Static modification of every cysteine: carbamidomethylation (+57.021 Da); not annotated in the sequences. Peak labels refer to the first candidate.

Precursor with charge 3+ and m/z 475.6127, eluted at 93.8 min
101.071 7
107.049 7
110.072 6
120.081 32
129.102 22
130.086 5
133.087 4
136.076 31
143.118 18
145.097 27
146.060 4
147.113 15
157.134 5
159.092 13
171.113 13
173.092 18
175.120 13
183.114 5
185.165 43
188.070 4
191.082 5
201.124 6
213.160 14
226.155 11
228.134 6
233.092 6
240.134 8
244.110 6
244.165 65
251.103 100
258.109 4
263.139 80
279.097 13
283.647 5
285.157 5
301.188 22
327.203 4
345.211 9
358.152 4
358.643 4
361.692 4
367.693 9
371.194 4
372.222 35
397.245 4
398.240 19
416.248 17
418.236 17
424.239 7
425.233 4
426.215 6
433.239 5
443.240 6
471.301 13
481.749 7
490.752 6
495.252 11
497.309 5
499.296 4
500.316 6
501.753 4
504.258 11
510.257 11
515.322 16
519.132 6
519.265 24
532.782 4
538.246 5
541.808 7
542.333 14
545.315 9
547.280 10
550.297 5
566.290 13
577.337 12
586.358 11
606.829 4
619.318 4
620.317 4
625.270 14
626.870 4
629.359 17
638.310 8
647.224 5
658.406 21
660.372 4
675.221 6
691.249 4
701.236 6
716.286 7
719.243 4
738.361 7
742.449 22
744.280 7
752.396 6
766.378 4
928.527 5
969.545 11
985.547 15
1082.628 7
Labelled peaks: 101.071 immonium Q; 129.102 y1-H2O; 130.086 y1-NH3; 147.113 y1; 159.092 immonium W; 185.165 a2; 213.160 b2; 226.155 y2-H2O; 244.165 y2; 497.309 b5; 500.316 y4; 550.297 y9++; 629.359 y5; 742.449 y6; 928.527 y7; 985.547 y8
Likeliest peptide: IVLNGWIEQKPK - confident
Modifications: none
Chemical formula: C67H109N17O17
Calculated mass: 1423.8187 Da
Error: -1.7 ppm
Share of listed intensity explained: 22%
Bond coverage: 9 of 11
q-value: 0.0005
Protein: Aspartate--tRNA ligase, mitochondrial (MSD1, P15179)
Precursor neutral mass: 1423.816 Da

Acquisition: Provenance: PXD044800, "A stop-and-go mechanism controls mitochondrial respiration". The sample was sourced from Saccharomyces cerevisiae. The sample: material: mitochondria. The sample was digested using trypsin. Analysis was carried out on Orbitrap Exploris 480.